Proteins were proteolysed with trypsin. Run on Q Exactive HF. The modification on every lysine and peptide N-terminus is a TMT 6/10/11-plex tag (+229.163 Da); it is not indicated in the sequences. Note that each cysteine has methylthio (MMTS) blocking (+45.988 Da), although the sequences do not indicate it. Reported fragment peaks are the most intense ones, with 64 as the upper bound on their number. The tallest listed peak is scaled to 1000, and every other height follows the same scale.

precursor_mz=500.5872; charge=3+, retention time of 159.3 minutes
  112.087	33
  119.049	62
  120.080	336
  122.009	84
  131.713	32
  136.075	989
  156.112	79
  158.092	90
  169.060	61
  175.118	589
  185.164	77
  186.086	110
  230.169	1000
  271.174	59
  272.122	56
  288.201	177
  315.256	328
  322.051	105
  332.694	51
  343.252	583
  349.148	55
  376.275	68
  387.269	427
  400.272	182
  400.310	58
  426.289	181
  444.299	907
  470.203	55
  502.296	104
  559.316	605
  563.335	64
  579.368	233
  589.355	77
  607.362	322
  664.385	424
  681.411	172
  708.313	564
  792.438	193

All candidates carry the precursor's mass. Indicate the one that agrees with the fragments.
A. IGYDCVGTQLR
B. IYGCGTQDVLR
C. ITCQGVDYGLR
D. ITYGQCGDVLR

D, peptide ITYGQCGDVLR.

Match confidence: 0.99
Explained peaks: y1 +R = 175.118, y2 +L = 288.201, y3 +V = 387.269, y4 +D = 502.296, y5 +G = 559.316, y6 +C = 708.313, b1 +I = 343.252, b2 +T = 444.299, b3 +Y = 607.362, b4 +G = 664.385, b5 +Q = 792.438, y1-NH3 = 158.092, y2-NH3 = 271.174, b2-H2O = 426.289, b3-H2O = 589.355, a1 = 315.256, a3 = 579.368, GQ internal = 186.086, GDV internal = 272.122, CGD internal = 322.051, YGQ internal = 349.148, R-NH3 immonium = 112.087, Y immonium = 136.075, tag ion = 230.169